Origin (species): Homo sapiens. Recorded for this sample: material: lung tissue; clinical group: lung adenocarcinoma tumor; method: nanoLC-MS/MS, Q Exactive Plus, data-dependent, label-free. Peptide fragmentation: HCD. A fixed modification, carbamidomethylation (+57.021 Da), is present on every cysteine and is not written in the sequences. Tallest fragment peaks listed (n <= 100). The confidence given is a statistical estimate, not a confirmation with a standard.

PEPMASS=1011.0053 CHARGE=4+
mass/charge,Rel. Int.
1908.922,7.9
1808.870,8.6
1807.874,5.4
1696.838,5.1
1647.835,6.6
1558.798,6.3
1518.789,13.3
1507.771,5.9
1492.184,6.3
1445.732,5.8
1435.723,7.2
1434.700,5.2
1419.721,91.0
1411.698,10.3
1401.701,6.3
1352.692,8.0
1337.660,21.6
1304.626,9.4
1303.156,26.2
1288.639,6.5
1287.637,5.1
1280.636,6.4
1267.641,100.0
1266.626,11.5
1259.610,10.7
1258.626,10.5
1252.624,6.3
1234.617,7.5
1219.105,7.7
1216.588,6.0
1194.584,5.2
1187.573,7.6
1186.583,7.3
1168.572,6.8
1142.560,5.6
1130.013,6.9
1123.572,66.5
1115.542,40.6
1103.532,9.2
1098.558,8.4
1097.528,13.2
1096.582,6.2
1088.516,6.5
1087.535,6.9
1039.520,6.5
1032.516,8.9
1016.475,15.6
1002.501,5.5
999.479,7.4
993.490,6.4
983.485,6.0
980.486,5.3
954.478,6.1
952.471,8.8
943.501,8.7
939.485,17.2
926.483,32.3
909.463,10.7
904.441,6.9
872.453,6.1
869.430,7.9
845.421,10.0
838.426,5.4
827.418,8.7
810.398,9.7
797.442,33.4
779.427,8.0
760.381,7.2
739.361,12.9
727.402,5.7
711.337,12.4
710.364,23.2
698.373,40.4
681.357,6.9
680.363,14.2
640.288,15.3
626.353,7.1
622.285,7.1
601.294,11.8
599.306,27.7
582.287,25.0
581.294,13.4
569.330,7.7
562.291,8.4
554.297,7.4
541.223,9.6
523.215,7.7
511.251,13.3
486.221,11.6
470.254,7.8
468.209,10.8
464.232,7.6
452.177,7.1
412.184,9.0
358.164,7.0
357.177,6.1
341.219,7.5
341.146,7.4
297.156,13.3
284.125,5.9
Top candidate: EEVQLVVEPEGGAVAPGGTVTLTCEVPAQPSPQIHWMK - near certain, 99%
PTMs: only the fixed ones; Molecular formula: C178H282N46O57S2; Protein match: Advanced glycosylation end product-specific receptor (AGER, Q15109); Position in protein: 236-273; Precursor neutral mass: 4039.992 Da; Order not shown by the fragments: E1-V3, P9-G12, G17-L22, P27-Q29, P30-S31, P32-I34, W36-K38
Annotated peaks:
y23++	1267.641
y12+	1419.721
y9+	1123.572
b6+	698.373
b7+	797.442
b8+	926.483
b5+	599.306
y24++	1303.156
b5-NH3+	582.287
y12++	710.364
b13+	1337.660
y7+	939.485
b6-H2O+	680.363
b5-H2O+	581.294
PEGGAV internal	511.251
PAQ internal	297.156
y13+	1518.789
y4+	601.294
b4+	486.221
b12+	1266.626
b4-H2O+	468.209
b8-NH3+	909.463
y23-H2O++	1258.626
y23+++	845.421
PEGGA internal	412.184
y15+ M+1	1808.870
y9++	562.291
b7-H2O+	779.427
y25++	1352.692
y16+	1908.922
y7++	470.254
y22++	1219.105
y3+	464.232
y10-NH3+	1234.617
VQL internal	341.219
PEGG internal	341.146
b3+	358.164
y15++	904.441
b6-NH3+	681.357
y14+	1647.835
y12-H2O+	1401.701
EVQ internal	357.177
PEG internal	284.125
b15+	1507.771
y17-H2O++	1002.501
y15+	1807.874